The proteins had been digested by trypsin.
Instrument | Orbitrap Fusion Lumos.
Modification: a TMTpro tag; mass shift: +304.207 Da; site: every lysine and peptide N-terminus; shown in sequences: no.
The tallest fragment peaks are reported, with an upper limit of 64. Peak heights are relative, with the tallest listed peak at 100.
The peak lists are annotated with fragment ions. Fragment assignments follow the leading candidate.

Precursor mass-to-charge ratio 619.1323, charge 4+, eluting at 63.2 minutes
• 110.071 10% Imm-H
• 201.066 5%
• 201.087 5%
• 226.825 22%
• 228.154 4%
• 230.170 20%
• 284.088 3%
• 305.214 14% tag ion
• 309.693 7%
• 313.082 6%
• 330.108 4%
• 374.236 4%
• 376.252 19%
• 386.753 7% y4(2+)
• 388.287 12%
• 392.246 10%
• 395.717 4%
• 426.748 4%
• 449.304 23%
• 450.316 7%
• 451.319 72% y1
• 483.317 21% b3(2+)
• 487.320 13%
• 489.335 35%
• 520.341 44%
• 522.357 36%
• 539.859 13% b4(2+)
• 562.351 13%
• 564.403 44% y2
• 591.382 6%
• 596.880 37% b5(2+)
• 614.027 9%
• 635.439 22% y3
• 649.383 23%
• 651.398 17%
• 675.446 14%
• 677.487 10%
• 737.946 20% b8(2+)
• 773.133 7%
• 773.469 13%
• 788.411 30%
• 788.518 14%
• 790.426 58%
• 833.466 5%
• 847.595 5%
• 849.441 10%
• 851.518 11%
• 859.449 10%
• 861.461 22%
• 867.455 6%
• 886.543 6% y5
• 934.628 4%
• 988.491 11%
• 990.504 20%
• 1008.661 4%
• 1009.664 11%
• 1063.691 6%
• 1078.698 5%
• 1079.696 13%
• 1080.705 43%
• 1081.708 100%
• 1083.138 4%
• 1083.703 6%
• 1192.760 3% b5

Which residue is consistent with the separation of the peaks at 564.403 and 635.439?
The observed gap, 71.036, agrees with the residue mass of alanine (A), 71.037.

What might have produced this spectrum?
IKDINPQGINHALK (0.99)

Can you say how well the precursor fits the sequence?
Calculated m/z 619.1322 implies an error of +0.1 ppm.

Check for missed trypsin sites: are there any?
Yes, 1: after K2.